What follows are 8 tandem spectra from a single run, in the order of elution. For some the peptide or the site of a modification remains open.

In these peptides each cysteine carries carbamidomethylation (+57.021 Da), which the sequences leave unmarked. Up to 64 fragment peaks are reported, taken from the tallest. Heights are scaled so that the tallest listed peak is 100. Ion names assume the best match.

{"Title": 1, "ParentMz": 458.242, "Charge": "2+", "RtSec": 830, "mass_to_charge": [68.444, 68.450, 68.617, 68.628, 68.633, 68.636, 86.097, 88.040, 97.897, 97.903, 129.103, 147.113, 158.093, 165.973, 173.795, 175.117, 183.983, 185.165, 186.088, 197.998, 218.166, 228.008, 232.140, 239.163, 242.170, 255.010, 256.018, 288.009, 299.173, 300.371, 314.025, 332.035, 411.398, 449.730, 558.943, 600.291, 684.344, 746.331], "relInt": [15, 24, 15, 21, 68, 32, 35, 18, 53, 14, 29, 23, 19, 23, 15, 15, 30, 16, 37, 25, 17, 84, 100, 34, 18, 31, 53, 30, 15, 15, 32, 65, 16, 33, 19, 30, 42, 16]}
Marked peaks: 232.140 y2; 684.344 b7; 186.088 b2; 86.097 imm L/I; 449.730 p-17(2+); 600.291 y6-17; 158.093 a2; 88.040 imm D; 299.173 b3; 175.117 y1
Plausible peptides:
1. NAIGGRDGR (60%)
Precursor neutral mass: 914.469 Da

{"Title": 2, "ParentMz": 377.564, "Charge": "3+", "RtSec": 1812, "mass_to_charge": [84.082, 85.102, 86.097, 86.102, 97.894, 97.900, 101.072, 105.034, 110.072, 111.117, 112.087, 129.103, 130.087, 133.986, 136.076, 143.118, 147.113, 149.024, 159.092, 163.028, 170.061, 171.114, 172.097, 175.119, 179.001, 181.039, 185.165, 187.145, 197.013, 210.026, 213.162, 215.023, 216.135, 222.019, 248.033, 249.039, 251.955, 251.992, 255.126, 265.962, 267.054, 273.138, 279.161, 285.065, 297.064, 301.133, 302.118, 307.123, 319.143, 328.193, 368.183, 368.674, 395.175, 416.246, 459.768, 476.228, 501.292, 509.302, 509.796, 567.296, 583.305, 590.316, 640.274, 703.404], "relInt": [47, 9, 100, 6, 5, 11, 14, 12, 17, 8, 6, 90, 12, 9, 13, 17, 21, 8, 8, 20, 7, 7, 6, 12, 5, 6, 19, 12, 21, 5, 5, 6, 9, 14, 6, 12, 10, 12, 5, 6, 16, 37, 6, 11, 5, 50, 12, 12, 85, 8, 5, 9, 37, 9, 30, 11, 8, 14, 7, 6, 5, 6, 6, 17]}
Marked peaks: 86.097 imm L/I; 129.103 y1-18; 84.082 imm K-17; 459.768 y8(2+); 147.113 y1; 185.165 a2; 703.404 y6; 509.302 y9(2+); 130.087 y1-17; 590.316 y5; 213.162 b2
Plausible peptides:
1. IVSKIEKGEK (90%)
Modifications: none
Molecular formula: C50H91N13O16
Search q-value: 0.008
Precursor neutral mass: 1129.670 Da

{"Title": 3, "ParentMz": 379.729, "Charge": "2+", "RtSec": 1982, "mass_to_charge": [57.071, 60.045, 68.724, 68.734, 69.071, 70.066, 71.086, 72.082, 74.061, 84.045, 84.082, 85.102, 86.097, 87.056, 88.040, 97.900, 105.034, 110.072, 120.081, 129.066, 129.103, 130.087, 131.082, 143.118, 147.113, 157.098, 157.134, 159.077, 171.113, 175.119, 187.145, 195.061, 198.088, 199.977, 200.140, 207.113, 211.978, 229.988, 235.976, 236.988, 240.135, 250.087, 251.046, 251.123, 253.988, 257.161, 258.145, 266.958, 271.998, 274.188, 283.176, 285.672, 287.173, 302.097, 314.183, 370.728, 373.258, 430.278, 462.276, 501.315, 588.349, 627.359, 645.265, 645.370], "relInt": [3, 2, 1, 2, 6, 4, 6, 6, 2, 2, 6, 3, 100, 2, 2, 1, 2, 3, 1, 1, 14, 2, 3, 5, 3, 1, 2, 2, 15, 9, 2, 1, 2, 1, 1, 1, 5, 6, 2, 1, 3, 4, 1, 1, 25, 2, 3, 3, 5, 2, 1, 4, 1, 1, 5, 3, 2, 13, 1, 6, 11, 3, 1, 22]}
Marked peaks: 86.097 imm L/I; 645.370 y7; 171.113 b2; 129.103 internal GV-28; 430.278 y4; 588.349 y6; 175.119 y1; 72.082 imm V; 501.315 y5; 143.118 a2; 314.183 y7-18(2+); 285.672 y6-18(2+); 131.082 internal SA-28; 627.359 y7-18; 258.145 b3; 240.135 b3-18; 370.728 p-18(2+); 159.077 internal SA; 274.188 y2; 257.161 y2-17; 60.045 imm S; 373.258 y3; 157.098 internal GV; 129.066 internal AG
Plausible peptides:
1. IGSAGVVR (98%)
Modifications: none
Molecular formula: C32H59N11O10
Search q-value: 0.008
Precursor neutral mass: 757.443 Da

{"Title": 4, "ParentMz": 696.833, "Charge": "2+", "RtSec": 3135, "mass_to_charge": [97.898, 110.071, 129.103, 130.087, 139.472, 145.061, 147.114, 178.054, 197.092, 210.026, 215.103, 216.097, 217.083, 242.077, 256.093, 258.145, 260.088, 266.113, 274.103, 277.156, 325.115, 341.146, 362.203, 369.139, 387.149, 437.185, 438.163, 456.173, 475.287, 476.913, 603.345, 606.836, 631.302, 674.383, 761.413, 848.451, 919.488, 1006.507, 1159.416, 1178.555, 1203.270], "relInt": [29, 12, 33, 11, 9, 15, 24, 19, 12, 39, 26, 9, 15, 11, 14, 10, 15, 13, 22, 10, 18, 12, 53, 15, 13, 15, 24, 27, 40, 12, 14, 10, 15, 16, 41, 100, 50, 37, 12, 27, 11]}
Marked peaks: 362.203 y3; 475.287 y4; 129.103 y1-18; 147.114 y1; 130.087 y1-17; 258.145 b2
Plausible peptides:
1. KEESNGEGSLSQK (70%)
Precursor neutral mass: 1391.651 Da

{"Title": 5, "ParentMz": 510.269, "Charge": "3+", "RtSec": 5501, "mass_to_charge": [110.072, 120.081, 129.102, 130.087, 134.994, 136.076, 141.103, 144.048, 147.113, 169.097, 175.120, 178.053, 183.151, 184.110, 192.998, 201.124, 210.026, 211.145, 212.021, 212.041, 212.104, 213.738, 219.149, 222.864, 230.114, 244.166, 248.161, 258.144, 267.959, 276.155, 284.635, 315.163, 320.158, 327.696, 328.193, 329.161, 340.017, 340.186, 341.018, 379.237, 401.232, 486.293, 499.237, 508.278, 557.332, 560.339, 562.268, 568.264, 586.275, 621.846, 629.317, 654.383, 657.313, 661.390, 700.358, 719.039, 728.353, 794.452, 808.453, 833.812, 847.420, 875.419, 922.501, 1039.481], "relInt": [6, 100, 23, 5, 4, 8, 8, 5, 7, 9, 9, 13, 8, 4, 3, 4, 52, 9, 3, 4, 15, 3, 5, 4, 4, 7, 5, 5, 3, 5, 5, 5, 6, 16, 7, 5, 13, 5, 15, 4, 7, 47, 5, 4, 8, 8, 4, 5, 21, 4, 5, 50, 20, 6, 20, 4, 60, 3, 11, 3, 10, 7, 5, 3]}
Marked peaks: -
Plausible peptides: no reliable match
Precursor neutral mass: 1527.785 Da

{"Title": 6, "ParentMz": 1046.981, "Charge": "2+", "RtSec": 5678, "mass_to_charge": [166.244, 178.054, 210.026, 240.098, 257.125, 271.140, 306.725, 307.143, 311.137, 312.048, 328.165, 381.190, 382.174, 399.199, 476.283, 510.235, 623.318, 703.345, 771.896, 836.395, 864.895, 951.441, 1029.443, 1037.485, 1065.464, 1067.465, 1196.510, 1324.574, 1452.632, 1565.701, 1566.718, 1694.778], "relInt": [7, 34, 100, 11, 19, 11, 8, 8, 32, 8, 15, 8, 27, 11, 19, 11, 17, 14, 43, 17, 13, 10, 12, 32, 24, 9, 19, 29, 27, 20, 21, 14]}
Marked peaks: -
Plausible peptides: unknown
Precursor neutral mass: 2091.947 Da

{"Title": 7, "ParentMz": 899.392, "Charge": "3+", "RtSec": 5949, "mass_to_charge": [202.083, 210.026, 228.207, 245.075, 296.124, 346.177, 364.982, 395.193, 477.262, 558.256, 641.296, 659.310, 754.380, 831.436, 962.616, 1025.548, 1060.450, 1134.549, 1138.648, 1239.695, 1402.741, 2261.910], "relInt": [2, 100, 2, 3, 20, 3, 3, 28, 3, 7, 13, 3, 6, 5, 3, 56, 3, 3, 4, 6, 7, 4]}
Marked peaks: -
Plausible peptides: no reliable match
Precursor neutral mass: 2695.154 Da

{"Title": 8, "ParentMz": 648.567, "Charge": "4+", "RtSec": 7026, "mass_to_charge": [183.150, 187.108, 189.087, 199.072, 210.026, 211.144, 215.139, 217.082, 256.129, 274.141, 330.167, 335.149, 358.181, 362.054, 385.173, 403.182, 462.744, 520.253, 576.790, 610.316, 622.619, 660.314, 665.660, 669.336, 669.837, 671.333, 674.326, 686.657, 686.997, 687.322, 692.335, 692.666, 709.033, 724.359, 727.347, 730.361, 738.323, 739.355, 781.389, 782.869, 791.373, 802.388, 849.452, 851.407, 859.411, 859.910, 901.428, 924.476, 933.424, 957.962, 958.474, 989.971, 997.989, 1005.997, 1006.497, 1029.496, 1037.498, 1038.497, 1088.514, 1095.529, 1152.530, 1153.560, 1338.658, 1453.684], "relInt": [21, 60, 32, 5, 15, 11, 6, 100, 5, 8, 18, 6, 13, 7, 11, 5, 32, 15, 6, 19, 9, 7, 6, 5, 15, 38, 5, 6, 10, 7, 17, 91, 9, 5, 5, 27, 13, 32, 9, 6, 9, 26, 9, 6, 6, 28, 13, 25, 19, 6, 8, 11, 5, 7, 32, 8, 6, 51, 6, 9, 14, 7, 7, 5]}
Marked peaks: -
Plausible peptides: no peptide assigned
Precursor neutral mass: 2590.239 Da

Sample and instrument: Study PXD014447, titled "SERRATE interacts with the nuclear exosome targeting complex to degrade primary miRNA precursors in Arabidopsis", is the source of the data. The sample was taken from Arabidopsis thaliana. Flowers ground in liquid nitrogen, lysed, anti-GFP or anti-FLAG magnetic microbead IP (μMACS), elution, trypsin digestion; nanoLC-MS/MS on EASY-nanoLC-1000 with Q Exactive Plus; Mascot/Proline, spectral counting. Digestion of the proteins employed trypsin.